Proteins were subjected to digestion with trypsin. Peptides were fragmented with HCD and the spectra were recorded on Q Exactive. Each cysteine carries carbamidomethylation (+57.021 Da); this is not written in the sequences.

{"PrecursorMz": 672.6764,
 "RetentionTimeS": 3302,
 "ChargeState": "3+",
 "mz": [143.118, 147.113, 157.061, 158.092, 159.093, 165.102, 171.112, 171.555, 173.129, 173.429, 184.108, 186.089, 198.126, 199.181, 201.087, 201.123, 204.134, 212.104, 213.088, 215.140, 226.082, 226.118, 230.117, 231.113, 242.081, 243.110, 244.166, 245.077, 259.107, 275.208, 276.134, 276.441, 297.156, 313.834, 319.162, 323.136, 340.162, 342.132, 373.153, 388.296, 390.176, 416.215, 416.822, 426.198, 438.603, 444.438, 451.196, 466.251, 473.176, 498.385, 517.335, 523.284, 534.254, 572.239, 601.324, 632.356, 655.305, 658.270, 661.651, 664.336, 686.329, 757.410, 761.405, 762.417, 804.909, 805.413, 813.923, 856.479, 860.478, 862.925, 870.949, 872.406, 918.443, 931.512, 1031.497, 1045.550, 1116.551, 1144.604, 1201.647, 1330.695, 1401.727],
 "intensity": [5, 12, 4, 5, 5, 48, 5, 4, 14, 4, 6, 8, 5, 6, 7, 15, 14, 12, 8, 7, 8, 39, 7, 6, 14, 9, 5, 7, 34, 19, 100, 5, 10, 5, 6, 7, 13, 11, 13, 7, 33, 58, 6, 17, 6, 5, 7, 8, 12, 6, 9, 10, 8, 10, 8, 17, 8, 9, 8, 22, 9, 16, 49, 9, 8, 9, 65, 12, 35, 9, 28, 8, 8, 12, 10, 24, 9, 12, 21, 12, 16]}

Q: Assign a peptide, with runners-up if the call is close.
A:
- FQNPQAEGVNAVEDEIKK [99%]

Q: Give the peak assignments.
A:
m/z 143.118: int. AV-CO
m/z 147.113: y(1)+
m/z 158.092: int. NA-CO
m/z 171.112: int. AV
m/z 184.108: int. NP-CO
m/z 186.089: int. NA
m/z 198.126: int. PQ-CO
m/z 201.087: int. AE
m/z 212.104: int. NP
m/z 226.118: int. PQ
m/z 243.110: int. QN
m/z 245.077: int. ED
m/z 259.107: b(2)-NH3+
m/z 275.208: y(2)+
m/z 276.134: b(2)+
m/z 297.156: int. PQA
m/z 340.162: int. QNP
m/z 373.153: b(3)-NH3+
m/z 388.296: y(3)+
m/z 390.176: b(3)+
m/z 426.198: int. PQAE
m/z 466.251: y(8)++
m/z 517.335: y(4)+
m/z 523.284: y(9)++
m/z 601.324: y(11)++
m/z 632.356: y(5)+
m/z 686.329: b(6)+
m/z 761.405: y(6)+
m/z 804.909: y(15)-H2O++
m/z 805.413: y(15)-NH3++
m/z 813.923: y(15)++
m/z 860.478: y(7)+
m/z 870.949: y(16)++
m/z 872.406: b(8)+
m/z 931.512: y(8)+
m/z 1045.550: y(9)+
m/z 1144.604: y(10)+
m/z 1201.647: y(11)+
m/z 1330.695: y(12)+
m/z 1401.727: y(13)+